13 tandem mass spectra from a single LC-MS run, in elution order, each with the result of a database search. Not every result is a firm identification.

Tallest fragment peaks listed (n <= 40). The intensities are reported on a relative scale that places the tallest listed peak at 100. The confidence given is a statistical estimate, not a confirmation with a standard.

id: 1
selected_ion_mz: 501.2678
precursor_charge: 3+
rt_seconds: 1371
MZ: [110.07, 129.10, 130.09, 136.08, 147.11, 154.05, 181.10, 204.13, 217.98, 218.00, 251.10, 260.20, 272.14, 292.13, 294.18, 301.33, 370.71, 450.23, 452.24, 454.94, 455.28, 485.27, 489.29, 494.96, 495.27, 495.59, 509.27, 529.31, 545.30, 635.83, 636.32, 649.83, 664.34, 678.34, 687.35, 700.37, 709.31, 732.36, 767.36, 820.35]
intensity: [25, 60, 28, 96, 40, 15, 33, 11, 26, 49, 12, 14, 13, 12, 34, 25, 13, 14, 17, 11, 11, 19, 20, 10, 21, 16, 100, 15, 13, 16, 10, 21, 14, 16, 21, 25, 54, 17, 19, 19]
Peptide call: RDARQIYNPPSGK [99%]
Fragment annotation: y1-H2O at 129.10; y1-NH3 at 130.09; immonium Y at 136.08; y1 at 147.11; y2 at 204.13; b2 at 272.14; b6++ at 370.71; b7++ at 452.24; y5 at 485.27; p-H2O+++ at 495.27; p-NH3+++ at 495.59; b8++ at 509.27; b11++ at 649.83; y12-H2O++ at 664.34; b12++ at 678.34

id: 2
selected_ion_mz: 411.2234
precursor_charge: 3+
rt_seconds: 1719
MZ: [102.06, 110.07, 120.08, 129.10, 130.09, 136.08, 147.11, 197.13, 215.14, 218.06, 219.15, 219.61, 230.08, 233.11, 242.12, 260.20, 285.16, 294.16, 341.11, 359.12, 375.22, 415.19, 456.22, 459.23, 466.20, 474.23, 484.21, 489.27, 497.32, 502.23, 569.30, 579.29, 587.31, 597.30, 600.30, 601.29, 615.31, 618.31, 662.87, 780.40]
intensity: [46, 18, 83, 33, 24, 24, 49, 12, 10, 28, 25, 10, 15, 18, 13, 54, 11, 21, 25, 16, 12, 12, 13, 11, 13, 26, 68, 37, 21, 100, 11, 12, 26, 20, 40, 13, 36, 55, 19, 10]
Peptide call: IRAFYEHAPK [70%]; alternatively KGTEVQVDDIK [5%]; alternatively none of these [25%]
Fragment annotation (first sequence): immonium E at 102.06; immonium H at 110.07; immonium F at 120.08; y1-H2O at 129.10; y1-NH3 at 130.09; immonium Y at 136.08; y1 at 147.11; b7++ at 459.23; b6 at 780.40
Probable second peptide in the scan: ERESLENDLK, 3+, precursor 411.54. Ions: y2 at 260.20; y3 at 375.22; b3 at 415.19; y4 at 489.27; b4 at 502.23; b5 at 615.31; y5 at 618.31

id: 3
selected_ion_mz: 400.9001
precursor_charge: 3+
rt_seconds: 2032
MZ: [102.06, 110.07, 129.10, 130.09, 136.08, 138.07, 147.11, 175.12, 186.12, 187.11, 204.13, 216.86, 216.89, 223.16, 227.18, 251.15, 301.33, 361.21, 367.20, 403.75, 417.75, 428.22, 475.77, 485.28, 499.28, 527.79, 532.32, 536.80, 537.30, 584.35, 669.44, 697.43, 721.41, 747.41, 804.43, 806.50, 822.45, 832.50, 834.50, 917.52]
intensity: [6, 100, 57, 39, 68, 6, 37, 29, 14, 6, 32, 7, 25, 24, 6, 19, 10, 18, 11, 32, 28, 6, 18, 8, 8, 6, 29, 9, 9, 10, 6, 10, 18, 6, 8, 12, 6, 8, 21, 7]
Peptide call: HLGRSLGLYGK [99%]
Fragment annotation: immonium H at 110.07; y1-H2O at 129.10; y1-NH3 at 130.09; immonium Y at 136.08; y1 at 147.11; y2-H2O at 186.12; y2-NH3 at 187.11; y2 at 204.13; a2 at 223.16; b2 at 251.15; b7++ at 361.21; y3 at 367.20; b8++ at 417.75; y9++ at 475.77; b9++ at 499.28; b10++ at 527.79; y10++ at 532.32; y5 at 537.30; b7 at 721.41; a8 at 806.50; b8 at 834.50

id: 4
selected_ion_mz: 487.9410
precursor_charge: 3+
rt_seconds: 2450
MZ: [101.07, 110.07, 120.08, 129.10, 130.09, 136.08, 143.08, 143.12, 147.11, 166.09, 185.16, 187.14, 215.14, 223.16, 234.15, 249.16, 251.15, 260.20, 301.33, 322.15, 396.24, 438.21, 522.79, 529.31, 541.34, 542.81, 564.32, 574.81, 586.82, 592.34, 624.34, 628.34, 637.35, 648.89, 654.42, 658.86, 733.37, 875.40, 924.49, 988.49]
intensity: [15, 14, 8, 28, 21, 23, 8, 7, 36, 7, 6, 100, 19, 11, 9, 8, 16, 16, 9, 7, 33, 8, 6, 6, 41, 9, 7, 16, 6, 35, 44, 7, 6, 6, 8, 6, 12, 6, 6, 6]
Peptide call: TLVM[Oxidation]EQRSQILK [90%]
Fragment annotation: immonium Q at 101.07; y1-H2O at 129.10; y1-NH3 at 130.09; y1 at 147.11; y3++ at 187.14; b2 at 215.14; y2 at 260.20; y9-CH4SO++ at 542.81; y9++ at 574.81; y10-CH4SO++ at 592.34; y10++ at 624.34

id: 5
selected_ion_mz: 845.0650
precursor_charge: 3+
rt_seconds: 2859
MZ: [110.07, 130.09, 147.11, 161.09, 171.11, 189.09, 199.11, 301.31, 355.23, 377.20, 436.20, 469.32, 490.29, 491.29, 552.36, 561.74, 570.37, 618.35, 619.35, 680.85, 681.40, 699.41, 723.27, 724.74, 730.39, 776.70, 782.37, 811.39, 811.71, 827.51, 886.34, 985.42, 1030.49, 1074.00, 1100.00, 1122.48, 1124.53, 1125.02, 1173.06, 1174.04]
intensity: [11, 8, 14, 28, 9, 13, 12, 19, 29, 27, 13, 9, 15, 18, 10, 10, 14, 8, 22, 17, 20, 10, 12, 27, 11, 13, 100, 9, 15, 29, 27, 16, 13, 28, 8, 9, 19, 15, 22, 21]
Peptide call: TSPTSGEGTRPGGIIHVYGDDSSDK [90%]
Fragment annotation: immonium H at 110.07; y1-NH3 at 130.09; y1 at 147.11; a2 at 161.09; b2 at 189.09; y4 at 436.20; y10++ at 561.74; y7 at 723.27; y23+++ at 782.37; y8 at 886.34; y9 at 985.42; y20++ at 1030.49; y21++ at 1074.00; y10 at 1122.48; y22++ at 1124.53; y23++ at 1173.06

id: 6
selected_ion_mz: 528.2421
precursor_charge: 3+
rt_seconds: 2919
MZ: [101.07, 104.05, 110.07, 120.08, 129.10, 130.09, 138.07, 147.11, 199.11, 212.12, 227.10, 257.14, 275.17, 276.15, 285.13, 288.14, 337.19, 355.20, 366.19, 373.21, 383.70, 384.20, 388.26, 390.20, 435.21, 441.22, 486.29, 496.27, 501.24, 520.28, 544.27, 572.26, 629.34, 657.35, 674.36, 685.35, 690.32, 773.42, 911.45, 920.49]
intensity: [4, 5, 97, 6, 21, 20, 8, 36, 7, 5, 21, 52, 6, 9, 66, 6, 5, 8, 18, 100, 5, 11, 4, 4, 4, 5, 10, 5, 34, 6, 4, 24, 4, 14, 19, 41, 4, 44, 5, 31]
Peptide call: NNLHDPMAGGWGEGK [60%]; alternatively none of these [40%]
Fragment annotation: immonium M at 104.05; immonium H at 110.07; y1-H2O at 129.10; y1-NH3 at 130.09; y1 at 147.11; y4 at 390.20; y7 at 690.32

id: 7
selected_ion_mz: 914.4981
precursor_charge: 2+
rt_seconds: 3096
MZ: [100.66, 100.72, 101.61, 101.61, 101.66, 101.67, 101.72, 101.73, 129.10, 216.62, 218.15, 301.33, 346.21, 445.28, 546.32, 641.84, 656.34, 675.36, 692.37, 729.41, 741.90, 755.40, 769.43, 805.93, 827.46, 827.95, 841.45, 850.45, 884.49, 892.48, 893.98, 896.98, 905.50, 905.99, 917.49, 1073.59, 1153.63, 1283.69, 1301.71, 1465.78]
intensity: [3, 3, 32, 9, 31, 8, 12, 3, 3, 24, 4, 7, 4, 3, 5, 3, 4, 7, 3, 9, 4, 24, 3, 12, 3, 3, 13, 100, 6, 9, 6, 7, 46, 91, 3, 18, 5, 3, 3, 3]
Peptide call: LQERLDRLEETVQAK [99%]
Fragment annotation: y1-H2O at 129.10; y2 at 218.15; y3 at 346.21; y4 at 445.28; y5 at 546.32; b10++ at 641.84; b11++ at 692.37; y12++ at 729.41; b12++ at 741.90; b6 at 755.40; b13++ at 805.93; b14++ at 841.45; p-H2O++ at 905.50; p-NH3++ at 905.99; y8 at 917.49; y9 at 1073.59; b9 at 1153.63; y11-H2O at 1283.69; y11 at 1301.71; b12-NH3 at 1465.78

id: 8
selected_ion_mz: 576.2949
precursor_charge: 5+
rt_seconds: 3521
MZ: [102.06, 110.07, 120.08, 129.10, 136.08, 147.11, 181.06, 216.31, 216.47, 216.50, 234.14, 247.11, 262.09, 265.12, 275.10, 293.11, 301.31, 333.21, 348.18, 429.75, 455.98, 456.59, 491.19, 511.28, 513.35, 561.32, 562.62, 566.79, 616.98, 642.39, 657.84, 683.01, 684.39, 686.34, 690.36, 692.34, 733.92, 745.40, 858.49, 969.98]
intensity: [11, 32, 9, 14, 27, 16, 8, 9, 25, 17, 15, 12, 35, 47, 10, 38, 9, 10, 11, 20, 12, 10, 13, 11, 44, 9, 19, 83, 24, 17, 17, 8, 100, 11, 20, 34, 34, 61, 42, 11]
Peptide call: HPSTRDLLQEHRSQYPEIEEVVSK [90%]
Fragment annotation: immonium E at 102.06; immonium H at 110.07; y1-H2O at 129.10; immonium Y at 136.08; y1 at 147.11; y2 at 234.14; y3 at 333.21; y5 at 561.32; b14+++ at 562.62; b15+++ at 616.98; y6 at 690.36; b17+++ at 692.34

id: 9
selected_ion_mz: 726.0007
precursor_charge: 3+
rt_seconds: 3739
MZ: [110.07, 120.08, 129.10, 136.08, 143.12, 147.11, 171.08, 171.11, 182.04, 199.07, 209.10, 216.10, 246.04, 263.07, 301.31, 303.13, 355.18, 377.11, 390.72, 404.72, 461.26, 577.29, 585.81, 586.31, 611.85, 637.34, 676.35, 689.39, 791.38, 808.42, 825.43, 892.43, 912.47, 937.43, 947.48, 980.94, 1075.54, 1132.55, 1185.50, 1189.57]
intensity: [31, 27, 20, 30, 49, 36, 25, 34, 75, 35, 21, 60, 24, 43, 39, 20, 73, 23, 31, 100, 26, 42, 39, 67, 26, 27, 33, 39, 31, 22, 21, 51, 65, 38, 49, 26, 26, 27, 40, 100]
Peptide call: TNSPAWHDEFVTDVCNGRK [90%]
Fragment annotation: immonium H at 110.07; immonium F at 120.08; y1-H2O at 129.10; y1 at 147.11; b2-NH3 at 199.07; b2 at 216.10; b3 at 303.13; y5 at 577.29; y6 at 676.35; y7 at 791.38; y8 at 892.43; y16++ at 937.43; y17++ at 980.94; b10 at 1185.50
Probable second peptide in the scan: DM[Oxidation]GGYSTTTDFIK, 2+, precursor 726.32. Ions: b2 at 263.07; b4 at 377.11; y7 at 825.43; y8 at 912.47; y9 at 1075.54; y10 at 1132.55; y11 at 1189.57

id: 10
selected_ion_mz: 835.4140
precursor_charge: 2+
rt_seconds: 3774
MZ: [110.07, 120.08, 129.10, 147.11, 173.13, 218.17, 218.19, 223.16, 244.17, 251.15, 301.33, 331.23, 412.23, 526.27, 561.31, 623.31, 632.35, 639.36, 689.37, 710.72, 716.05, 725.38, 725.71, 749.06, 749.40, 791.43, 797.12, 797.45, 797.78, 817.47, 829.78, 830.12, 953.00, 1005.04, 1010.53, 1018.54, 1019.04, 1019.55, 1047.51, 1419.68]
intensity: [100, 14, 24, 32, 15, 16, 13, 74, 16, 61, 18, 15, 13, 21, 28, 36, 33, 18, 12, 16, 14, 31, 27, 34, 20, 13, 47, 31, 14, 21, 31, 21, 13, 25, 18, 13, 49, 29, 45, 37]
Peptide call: HIGSIDPNCSVSDVVK [60%]; alternatively none of these [40%]
Fragment annotation: immonium H at 110.07; y1-H2O at 129.10; y1 at 147.11; a2 at 223.16; b2 at 251.15; b6 at 623.31; y10 at 1047.51; y14 at 1419.68

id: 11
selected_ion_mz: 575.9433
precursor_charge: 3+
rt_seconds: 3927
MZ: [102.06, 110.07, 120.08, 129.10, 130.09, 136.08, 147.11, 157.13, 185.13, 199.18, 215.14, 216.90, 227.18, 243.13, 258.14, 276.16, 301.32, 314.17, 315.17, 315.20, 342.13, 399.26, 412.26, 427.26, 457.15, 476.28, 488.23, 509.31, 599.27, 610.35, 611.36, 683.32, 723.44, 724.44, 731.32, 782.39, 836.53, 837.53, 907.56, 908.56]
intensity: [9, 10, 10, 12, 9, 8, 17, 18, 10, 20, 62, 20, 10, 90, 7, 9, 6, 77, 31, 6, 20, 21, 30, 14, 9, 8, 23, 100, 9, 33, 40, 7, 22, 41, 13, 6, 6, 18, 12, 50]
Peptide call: LLDPEDVNVDQPDEK [90%]
Fragment annotation: immonium E at 102.06; y1-H2O at 129.10; y1-NH3 at 130.09; y1 at 147.11; a2 at 199.18; b2 at 227.18; y2-H2O at 258.14; y2 at 276.16; y4 at 488.23; y5-NH3 at 599.27; b6 at 683.32; y6 at 731.32; b7 at 782.39
Probable second peptide in the scan: LEAIITPPPAK, 2+, precursor 575.35. Ions: b2 at 243.13; b3 at 314.17; y3 at 315.20; y4 at 412.26; b4 at 427.26; y5 at 509.31; y6 at 610.35; y7 at 723.44; y8 at 836.53; y9 at 907.56

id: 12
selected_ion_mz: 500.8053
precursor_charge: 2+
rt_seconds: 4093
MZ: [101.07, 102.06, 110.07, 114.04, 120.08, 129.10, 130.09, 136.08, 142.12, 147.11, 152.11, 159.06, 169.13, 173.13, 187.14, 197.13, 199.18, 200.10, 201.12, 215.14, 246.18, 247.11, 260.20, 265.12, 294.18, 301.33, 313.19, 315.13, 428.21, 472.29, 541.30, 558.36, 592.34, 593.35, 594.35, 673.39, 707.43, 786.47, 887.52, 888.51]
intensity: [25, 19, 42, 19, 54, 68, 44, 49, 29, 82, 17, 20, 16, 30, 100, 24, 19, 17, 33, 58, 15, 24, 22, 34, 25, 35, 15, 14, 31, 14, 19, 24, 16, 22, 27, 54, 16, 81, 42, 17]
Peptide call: LTLDQALVK [99%]
Fragment annotation: immonium Q at 101.07; y1-H2O at 129.10; y1-NH3 at 130.09; y1 at 147.11; a2 at 187.14; b2-H2O at 197.13; int(QA) at 200.10; b2 at 215.14; y2 at 246.18; int(QAL) at 313.19; int(DQA) at 315.13; int(LDQA) at 428.21; y5 at 558.36; y6 at 673.39; y7 at 786.47; y8 at 887.52

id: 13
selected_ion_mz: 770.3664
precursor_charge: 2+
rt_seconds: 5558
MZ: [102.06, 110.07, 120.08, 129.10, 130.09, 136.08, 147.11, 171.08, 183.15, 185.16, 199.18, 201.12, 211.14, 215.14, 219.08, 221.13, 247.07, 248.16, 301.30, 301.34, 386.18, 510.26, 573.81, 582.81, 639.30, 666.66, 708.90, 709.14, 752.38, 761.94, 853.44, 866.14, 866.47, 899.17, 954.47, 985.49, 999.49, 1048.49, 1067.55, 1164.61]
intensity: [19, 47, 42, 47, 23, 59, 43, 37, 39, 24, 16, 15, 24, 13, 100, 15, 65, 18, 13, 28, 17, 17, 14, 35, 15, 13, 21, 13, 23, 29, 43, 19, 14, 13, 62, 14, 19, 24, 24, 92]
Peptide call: DMEPLTTLEFSEK [99%]
Fragment annotation: immonium E at 102.06; immonium F at 120.08; y1-H2O at 129.10; y1-NH3 at 130.09; y1 at 147.11; int(PL-CO) at 183.15; int(PL) at 211.14; int(LT) at 215.14; a2 at 219.08; b2 at 247.07; y4 at 510.26; y10-H2O++ at 573.81; y10++ at 582.81; y5 at 639.30; y6 at 752.38; y7 at 853.44; y8 at 954.47; y9 at 1067.55; y10 at 1164.61

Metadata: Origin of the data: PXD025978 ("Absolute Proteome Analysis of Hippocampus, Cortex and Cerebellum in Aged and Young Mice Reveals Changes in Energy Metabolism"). organism=Mus musculus. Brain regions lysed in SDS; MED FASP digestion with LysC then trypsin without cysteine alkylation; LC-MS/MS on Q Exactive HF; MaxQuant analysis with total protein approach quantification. Digest: trypsin. These are HCD spectra acquired on Q Exactive HF.